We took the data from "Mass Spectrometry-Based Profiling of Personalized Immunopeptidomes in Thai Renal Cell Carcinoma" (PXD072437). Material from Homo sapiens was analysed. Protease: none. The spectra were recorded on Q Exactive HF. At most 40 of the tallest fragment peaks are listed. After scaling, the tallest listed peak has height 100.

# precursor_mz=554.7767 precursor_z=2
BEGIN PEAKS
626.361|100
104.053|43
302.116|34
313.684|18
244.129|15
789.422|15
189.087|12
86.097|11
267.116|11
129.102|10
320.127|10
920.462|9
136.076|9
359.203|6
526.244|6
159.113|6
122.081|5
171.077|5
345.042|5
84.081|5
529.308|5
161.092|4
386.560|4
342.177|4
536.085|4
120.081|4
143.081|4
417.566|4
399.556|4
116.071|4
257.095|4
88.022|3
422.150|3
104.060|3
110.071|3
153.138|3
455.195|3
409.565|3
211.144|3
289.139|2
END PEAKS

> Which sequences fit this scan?
STMYPGLPSR
Estimated confidence: 0.99
Also possible: none found

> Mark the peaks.
626.361 y6, 104.053 imm. M, 302.116 b3-H2O, 313.684 y6^2, 789.422 y7, 189.087 b2, 86.097 imm. L/I, 320.127 b3, 920.462 y8, 136.076 imm. Y, 359.203 y3, 171.077 b2-H2O, 529.308 y5, 161.092 a2, 342.177 y3-NH3, 211.144 internal LP

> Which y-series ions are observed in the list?
y3, y5, y6, y7 and y8.